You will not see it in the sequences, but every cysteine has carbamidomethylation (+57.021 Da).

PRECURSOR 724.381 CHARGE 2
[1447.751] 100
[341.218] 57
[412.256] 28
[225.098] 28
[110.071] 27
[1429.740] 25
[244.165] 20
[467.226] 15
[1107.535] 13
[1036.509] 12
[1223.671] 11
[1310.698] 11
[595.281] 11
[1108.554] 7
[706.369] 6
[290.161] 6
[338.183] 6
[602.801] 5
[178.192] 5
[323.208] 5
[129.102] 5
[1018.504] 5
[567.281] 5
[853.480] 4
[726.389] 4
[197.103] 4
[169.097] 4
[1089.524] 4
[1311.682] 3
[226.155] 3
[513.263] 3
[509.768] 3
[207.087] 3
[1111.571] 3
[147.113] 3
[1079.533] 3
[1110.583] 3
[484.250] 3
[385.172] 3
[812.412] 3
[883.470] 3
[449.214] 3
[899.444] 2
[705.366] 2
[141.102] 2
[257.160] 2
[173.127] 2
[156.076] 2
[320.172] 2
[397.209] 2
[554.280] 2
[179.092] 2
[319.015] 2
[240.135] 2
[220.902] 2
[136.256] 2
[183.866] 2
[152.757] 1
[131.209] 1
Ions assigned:
110.071 H immonium
129.102 y1-H2O
141.102 internal-AP-CO
147.113 y1
169.097 internal-AP
197.103 a2
207.087 b2-H2O
225.098 b2
226.155 y2-H2O
244.165 y2
257.160 internal-QK
320.172 b3-H2O
323.208 y3-H2O
338.183 b3
341.218 y3
385.172 internal-PTDA
412.256 y4
449.214 b4-H2O
467.226 b4
554.280 b10++
595.281 b5
602.801 b11++
705.366 b6-H2O
853.480 y8
1018.504 b9-H2O
1036.509 b9
1089.524 b10-H2O
1107.535 b10
1110.583 y10
1223.671 y11
1310.698 y12
1447.751 precursor
Likeliest peptide: HSLEQKPTDAPPK
Estimated confidence: 99%
Modifications: none; Chemical formula: C63H102N18O21; Monoisotopic mass: 1446.7467 Da; Share of listed intensity explained: 79%; Cleavages seen: 9 of 12; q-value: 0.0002; Precursor neutral mass: 1446.747 Da

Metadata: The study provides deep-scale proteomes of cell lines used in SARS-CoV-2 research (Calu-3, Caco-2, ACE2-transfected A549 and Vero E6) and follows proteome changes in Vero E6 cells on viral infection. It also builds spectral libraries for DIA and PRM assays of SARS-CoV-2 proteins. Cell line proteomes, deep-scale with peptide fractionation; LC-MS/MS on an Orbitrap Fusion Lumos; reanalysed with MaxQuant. The peptides result from digestion with trypsin. MS/MS acquired on Orbitrap Fusion Lumos.